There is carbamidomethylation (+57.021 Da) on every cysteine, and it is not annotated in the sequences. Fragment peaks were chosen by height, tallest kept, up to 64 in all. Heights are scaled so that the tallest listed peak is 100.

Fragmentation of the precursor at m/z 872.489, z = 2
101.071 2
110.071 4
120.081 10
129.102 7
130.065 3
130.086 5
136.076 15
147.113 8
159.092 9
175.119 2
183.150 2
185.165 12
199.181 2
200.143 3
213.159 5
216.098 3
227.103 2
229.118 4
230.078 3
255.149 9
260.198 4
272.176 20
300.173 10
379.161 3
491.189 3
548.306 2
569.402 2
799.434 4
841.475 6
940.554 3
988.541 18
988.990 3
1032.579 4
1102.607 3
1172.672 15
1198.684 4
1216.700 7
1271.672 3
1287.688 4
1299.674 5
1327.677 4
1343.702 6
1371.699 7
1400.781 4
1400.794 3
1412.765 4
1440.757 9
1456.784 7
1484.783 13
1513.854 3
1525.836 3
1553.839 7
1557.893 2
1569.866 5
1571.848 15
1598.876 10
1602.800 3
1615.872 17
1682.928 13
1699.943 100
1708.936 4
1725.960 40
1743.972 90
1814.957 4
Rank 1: unassigned
Neutral mass: 1742.963 Da

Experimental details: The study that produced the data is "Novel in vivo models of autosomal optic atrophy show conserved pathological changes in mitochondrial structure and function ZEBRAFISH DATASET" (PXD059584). The sample material stems from Danio rerio. Protein digestion was performed with trypsin. Acquisition instrument: Q Exactive. Fragment peaks have been charge-reduced to 1+ wherever their charge could be determined.